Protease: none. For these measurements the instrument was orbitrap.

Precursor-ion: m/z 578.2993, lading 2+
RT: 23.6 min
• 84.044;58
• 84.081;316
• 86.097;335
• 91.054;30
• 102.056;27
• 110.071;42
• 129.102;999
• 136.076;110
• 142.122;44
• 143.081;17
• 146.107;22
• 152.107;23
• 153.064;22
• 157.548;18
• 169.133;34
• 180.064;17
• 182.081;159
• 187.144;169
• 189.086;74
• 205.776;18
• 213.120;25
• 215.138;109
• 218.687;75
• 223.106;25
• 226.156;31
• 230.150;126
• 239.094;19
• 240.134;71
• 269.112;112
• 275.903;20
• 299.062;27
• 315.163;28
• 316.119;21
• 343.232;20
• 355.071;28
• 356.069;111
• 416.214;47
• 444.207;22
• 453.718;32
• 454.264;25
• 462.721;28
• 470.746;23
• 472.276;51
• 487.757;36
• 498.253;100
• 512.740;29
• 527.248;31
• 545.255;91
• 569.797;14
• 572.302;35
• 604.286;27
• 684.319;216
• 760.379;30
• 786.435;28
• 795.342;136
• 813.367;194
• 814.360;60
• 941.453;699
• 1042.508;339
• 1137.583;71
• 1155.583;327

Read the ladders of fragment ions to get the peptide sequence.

In neutral form, the 2+ precursor at m/z 578.2993 has a mass of 1154.584 Da.

The y series is read from the C-terminus and starts from water plus a proton (19.018):
y1 182.081: +163.063 = Y
y2 269.112: +87.031 = S
y4 498.253: +229.141 = a gap that may be K + T (this step gives no order)
y(n) 684.319: +186.066 = a gap that may be W, or A + D, or E + G (this step gives no order)
y(n) 813.367: +129.048 = E
y(n) 941.453: +128.086 = K
y(n) 1042.508: +101.055 = T
Step from the last y ion to MH+: 113.08 = L/I

The b ladder begins at 1.007 (a proton) and is read from the N-terminus:
b2 215.138: +214.131 = a gap that may be L/I + T (this step gives no order)
b3 343.232: +128.094 = K
b4 472.276: +129.044 = E
b(n) 786.435: +314.159 = a gap that may be K + W (this step gives no order)
Mass difference, last b ion to MH+ minus H2O: 351.15 = a stretch of undetermined residues

Across the two ladders, b 786.435 to the complement of y 498.253: 128.09 = K
Across the two ladders, b 786.435 to the complement of y 269.112: 101.05 = T

Putting the steps together: LTKE{186.066}KTSY. This is not a full sequence. Each L may be isoleucine.

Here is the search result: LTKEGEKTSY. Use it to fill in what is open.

186.066: GE, 186.064 by calculation
The whole peptide comes to 1154.582 Da, against 1154.584 measured.

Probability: 99%
Assigned peaks:
941.453  y8
1042.508  y9
86.097  immonium L/I
1155.583  precursor
84.081  immonium K-NH3
684.319  y6
813.367  y7
187.144  a2
182.081  y1
795.342  y7-H2O
230.150  TK internal
269.112  y2
136.076  immonium Y
215.138  b2
498.253  y4
189.086  TS internal
84.044  immonium E-H2O
472.276  b4
416.214  TKEG internal
487.757  b9 2+
786.435  b7
462.721  y8-NH3 2+
315.163  KEG internal
102.056  immonium E
454.264  b4-H2O
444.207  KEGE internal
343.232  b3